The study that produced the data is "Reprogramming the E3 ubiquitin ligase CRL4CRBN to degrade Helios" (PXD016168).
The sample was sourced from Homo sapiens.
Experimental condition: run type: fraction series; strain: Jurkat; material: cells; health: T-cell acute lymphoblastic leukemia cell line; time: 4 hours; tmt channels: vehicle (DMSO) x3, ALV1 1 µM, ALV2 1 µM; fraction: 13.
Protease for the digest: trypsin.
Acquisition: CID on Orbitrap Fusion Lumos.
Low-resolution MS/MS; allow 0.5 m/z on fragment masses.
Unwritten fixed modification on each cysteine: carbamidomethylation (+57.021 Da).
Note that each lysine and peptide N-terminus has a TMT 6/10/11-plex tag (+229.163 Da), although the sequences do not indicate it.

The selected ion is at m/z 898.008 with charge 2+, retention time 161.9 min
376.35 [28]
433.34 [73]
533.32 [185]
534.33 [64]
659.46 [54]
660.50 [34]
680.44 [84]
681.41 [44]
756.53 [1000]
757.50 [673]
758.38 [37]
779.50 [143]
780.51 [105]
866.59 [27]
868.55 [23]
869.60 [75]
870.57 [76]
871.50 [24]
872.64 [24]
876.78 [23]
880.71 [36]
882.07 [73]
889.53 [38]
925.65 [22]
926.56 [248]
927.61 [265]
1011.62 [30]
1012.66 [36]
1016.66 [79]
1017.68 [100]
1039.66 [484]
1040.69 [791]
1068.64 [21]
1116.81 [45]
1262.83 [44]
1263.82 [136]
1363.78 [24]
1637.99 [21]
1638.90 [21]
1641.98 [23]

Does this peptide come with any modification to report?
Negative.

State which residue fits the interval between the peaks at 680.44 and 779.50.
The spacing comes out at 99.06. That corresponds to valine (V), residue mass 99.07.

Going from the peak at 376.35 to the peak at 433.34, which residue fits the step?
The gap equals 56.99 and corresponds to glycine (G), which has a residue mass of 57.02.

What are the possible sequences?
STDFVFIPPEGK
Match probability: 0.99

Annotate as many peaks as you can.
376.35 [y1]; 433.34 [y2]; 659.46 [y4]; 756.53 [y5]; 869.60 [y6]; 1016.66 [y7]; 1262.83 [y9]; 533.32 [b3]; 680.44 [b4]; 779.50 [b5]; 926.56 [b6]; 1039.66 [b7]; 1011.62 [a7]; 534.33 [b3 isotope]; 681.41 [b4 isotope]

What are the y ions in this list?
y1, y2, y4, y5, y6, y7 and y9.

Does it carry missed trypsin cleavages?
No site was missed.